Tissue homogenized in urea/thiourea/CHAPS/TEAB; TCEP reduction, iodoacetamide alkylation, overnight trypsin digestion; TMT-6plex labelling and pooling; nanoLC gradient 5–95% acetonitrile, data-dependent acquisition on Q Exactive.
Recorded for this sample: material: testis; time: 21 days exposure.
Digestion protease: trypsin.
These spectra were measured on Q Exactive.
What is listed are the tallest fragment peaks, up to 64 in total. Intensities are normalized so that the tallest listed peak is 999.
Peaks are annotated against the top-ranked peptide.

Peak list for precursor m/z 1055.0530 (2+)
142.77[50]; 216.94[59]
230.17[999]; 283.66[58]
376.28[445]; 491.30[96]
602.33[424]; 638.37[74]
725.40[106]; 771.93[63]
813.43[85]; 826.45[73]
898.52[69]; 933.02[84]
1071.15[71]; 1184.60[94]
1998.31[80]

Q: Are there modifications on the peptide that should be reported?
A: Yes, this peptide has acetylation on the N-terminus, a TMT 6/10/11-plex tag on K3 and a TMT 6/10/11-plex tag on K14.

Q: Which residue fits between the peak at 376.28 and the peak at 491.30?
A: The residue matching the gap of 115.02 is aspartate (D), residue mass 115.03.

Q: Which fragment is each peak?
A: whole tag = 230.17, y1 = 376.28, y2 = 491.30, b3 = 602.33, y3 = 638.37, y4 = 725.40, b5 = 813.43, y5 = 826.45, y12++ = 933.02, b8 = 1184.60

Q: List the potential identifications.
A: (ac)-SDK(tmt)PNLEEVTSFDK(tmt) (secure)